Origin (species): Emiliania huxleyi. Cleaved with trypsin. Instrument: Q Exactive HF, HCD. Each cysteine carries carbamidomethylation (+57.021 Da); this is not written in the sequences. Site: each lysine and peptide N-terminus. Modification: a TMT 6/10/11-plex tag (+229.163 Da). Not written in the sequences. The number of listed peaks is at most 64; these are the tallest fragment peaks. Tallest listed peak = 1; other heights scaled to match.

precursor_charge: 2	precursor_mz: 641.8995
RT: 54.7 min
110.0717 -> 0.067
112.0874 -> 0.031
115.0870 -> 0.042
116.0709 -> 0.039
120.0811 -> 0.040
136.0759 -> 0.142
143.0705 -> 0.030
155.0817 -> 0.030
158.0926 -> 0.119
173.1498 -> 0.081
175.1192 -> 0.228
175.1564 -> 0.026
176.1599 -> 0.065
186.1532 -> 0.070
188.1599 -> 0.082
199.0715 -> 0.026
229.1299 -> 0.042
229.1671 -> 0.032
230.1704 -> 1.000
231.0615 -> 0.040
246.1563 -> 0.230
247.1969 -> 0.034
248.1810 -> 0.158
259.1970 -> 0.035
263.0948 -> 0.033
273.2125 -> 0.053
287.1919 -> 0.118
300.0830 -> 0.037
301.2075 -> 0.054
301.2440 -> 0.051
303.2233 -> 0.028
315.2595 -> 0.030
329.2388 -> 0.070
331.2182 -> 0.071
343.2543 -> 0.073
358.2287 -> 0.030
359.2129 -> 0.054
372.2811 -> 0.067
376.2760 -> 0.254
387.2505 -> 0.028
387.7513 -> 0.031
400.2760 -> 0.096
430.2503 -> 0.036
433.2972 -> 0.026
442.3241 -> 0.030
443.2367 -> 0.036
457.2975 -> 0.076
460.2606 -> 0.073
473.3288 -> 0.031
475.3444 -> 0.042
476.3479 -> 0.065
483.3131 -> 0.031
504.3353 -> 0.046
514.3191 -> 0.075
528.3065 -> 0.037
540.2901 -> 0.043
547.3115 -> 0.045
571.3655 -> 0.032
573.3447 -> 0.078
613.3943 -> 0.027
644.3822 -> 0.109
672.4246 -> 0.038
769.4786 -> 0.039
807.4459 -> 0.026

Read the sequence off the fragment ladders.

The precursor, m/z 641.8995 with charge state 2+, has neutral mass 1281.784 Da.

The y ladder begins at 19.018 (water plus a proton) and is read from the C-terminus:
y1 376.2760: +357.2582 = K(+229.16)
y ion 504.3353: +128.0593 = possibly Q, or A + G
y ion 672.4246: +168.0893 = possibly A + P
y ion 769.4786: +97.0540 = P
Step from the final y ion to the whole peptide (MH+): 513.31 = possibly Q + R, after taking off the terminal +229.16

For the b series, read from the N-terminus and start from a proton (1.007):
b1 287.1919: +286.1846 = G with the terminal +229.16
b2 400.2760: +113.0841 = L/I
b3 457.2975: +57.0215 = G
b4 514.3191: +57.0216 = G

These singly charged ions give only part of the sequence: GLGGP[168.0893 Da][128.0593 Da]K. Leu and Ile weigh the same, so both are written L.

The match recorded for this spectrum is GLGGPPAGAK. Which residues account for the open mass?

Gap 168.0893 -> PA (168.090)
Gap 128.0593 -> GA (128.059)
The whole peptide comes to 1281.781 Da, against 1281.784 measured.

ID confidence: 0.99
Annotated peaks:
ion	m/z
tag ion	230.1704
a1	259.1970
b1	287.1919
a2	372.2811
y1	376.2760
b2	400.2760
b3	457.2975
y3	504.3353
b4	514.3191
y5	672.4246
y6	769.4786